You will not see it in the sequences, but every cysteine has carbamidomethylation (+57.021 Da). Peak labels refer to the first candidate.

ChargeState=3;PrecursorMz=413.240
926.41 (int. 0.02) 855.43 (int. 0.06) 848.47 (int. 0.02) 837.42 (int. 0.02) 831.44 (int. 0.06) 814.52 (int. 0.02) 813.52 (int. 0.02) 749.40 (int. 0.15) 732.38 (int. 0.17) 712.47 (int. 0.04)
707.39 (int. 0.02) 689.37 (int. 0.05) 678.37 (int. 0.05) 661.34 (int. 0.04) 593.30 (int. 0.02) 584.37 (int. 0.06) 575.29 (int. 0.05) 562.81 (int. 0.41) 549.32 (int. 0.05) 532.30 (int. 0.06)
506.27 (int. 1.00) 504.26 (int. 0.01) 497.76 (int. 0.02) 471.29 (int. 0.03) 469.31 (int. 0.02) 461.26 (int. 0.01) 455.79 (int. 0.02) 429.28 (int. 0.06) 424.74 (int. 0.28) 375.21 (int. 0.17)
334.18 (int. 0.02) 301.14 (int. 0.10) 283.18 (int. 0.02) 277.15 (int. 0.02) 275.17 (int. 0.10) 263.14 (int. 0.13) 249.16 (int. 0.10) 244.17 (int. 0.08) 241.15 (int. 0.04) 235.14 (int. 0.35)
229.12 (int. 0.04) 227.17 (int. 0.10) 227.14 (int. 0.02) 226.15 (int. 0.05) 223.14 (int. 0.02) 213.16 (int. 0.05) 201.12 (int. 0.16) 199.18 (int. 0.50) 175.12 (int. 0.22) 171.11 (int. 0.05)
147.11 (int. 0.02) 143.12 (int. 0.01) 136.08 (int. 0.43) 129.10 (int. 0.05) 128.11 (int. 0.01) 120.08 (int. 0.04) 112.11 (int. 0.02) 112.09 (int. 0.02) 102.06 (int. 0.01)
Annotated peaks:
175.12 y1 +R
549.32 y4 +AFR
275.17 y4 2+
678.37 y5 +E
749.40 y6 +A
375.21 y6 2+
848.47 y7 +V
424.74 y7 2+
506.27 y8 2+ +Y
562.81 y9 2+ +L
227.17 b2 +LL
532.30 b9 2+
461.26 y3-NH3
661.34 y5-NH3
732.38 y6-NH3
831.44 y7-NH3
497.76 y8-NH3 2+
471.29 b4-H2O
199.18 a2
143.12 internal VA-CO
171.11 internal VA
235.14 internal YV-CO
249.16 internal LY-CO
263.14 internal YV
277.15 internal LY
334.18 internal YVA
102.06 imm E
112.09 imm R-NH3
120.08 imm F
136.08 imm Y
Rank 1: LLYVAEAFRR
Confidence: 0.99
Elemental formula: C58H92N16O14 | Calculated mass: 1236.6979 Da | Explained intensity: 80% | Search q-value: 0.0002 | Protein: Carbamoyl phosphate synthase large chain (carB, B9L7I5) | Location: 427-436 | Observed mass: 1236.698 Da

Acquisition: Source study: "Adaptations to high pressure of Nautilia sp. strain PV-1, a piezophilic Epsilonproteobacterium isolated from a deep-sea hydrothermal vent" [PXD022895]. organism=Nautilia sp. PV-1. The sample: strain: PV-1; material: cells; genome: NZ_CP026530. The enzyme used for digestion was trypsin. Analysis was carried out on Q Exactive HF.